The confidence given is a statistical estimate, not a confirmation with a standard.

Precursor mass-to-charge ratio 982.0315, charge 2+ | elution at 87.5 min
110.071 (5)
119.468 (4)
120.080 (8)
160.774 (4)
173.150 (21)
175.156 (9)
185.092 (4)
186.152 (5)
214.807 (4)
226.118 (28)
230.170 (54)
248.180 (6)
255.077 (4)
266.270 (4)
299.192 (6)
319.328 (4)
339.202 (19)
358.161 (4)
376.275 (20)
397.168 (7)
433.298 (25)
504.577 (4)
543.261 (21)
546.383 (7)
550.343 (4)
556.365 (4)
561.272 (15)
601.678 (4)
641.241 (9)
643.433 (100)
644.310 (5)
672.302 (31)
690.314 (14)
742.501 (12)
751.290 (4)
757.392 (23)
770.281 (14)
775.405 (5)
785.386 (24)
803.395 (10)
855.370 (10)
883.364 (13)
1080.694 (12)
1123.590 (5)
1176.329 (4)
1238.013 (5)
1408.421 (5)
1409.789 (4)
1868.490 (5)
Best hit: [TMT6plex]-S[Phospho]EDEIPQLVPIGK[TMT6plex]
ID confidence: secure, 99%
Modified residues: a TMT 6/10/11-plex tag on the N-terminus, phosphorylation on S1 and a TMT 6/10/11-plex tag on K13
Theoretical neutral mass: 1962.0481 Da
Precursor error: +0.2 ppm
Matched intensity: 67%
Backbone bonds with an ion: 9 of 12
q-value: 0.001
From protein: Ribosomal L1 domain-containing protein 1 (RSL1D1, O76021)
Precursor neutral mass: 1962.048 Da
Peptide ends: one end was not made by the enzyme
Peak labels: 226.118 = int. PQ; 230.170 = intact tag; 339.202 = int. IPQ; 358.161 = int. DEI; 376.275 = y1; 397.168 = b1; 433.298 = y2; 543.261 = b3-H3PO4; 546.383 = y3; 641.241 = b3; 643.433 = y4; 672.302 = b4-H3PO4; 742.501 = y5; 770.281 = b4; 785.386 = b5-H3PO4; 855.370 = a5; 883.364 = b5; 1080.694 = y8; 1123.590 = b8-H3PO4

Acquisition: Derived from Homo sapiens. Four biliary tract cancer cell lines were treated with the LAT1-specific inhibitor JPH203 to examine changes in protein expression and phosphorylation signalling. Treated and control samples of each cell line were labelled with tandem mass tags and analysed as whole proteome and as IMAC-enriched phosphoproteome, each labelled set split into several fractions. Recorded for this sample: strain: HuCCT1; material: biliary tract cancer cells; extract: IMAC phosphopeptide enrichment. Proteins were subjected to digestion with trypsin. Instrument | Q Exactive.